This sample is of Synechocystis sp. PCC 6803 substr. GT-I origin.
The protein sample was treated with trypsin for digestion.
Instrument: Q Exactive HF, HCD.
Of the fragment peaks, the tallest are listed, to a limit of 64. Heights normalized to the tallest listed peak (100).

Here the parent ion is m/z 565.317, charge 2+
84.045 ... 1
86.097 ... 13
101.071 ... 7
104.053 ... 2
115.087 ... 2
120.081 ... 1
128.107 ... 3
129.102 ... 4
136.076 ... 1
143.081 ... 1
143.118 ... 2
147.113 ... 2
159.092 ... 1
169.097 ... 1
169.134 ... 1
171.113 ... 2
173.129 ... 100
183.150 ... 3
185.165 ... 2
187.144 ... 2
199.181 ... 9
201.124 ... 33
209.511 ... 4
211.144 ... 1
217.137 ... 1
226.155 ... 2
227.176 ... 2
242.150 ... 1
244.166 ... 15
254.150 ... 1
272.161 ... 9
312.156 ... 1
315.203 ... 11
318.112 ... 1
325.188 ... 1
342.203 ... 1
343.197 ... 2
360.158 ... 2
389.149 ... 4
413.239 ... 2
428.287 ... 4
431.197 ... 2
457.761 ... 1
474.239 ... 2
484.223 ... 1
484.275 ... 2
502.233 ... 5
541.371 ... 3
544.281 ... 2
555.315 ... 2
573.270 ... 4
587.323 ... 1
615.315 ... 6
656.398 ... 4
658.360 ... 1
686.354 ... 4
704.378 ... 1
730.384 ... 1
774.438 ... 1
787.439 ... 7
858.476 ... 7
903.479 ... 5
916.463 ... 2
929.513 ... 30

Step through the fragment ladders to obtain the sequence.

For the precursor at m/z 565.317 in charge state 2+, the neutral mass is 1128.619 Da.

y ladder (C-terminus first), start = water + proton (19.018):
y1 147.113: +128.095 = K
y2 244.166: +97.053 = P
y3 315.203: +71.037 = A
y4 428.287: +113.084 = L/I
y5 541.371: +113.084 = L/I
y6 656.398: +115.027 = D
y7 787.439: +131.041 = M
y8 858.476: +71.037 = A
y9 929.513: +71.037 = A
Delta mass, final y ion to intact peptide (MH+): 200.11 = tentatively L/I + S, or T + V, order unknown

b-ion series, N-terminus onward, starting at 1.007 (a proton):
b2 201.124: +200.117 = tentatively L/I + S, or T + V, order unknown
b3 272.161: +71.037 = A
b4 343.197: +71.036 = A
b5 474.239: +131.042 = M

Combined: {200.117}AAMDLLAPK. These steps give only the mass of each gap. L = Leu or Ile.

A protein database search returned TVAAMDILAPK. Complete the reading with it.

200.117: TV, 200.116 by calculation
The whole peptide comes to 1128.621 Da, against 1128.619 measured.

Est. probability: 99%
Peak labels: y1 = 147.113 | y2 = 244.166 | y3 = 315.203 | y4 = 428.287 | y5 = 541.371 | y6 = 656.398 | y7 = 787.439 | y8 = 858.476 | y9 = 929.513 | b2 = 201.124 | b3 = 272.161 | b4 = 343.197 | b5 = 474.239 | y1-18 = 129.102 | y2-18 = 226.155 | b3-18 = 254.150 | b4-18 = 325.188 | a2 = 173.129 | internal AA-28 = 115.087 | internal AA = 143.081 | internal VA-28 = 143.118 | internal AP = 169.097 | internal VA = 171.113 | internal IL-28 = 199.181 | internal IL = 227.176 | internal VAA = 242.150 | internal AMD = 318.112 | internal DIL = 342.203 | internal MDI = 360.158 | internal AAMD = 389.149 | internal DILA = 413.239 | internal AMDI = 431.197 | imm L/I = 86.097 | imm M = 104.053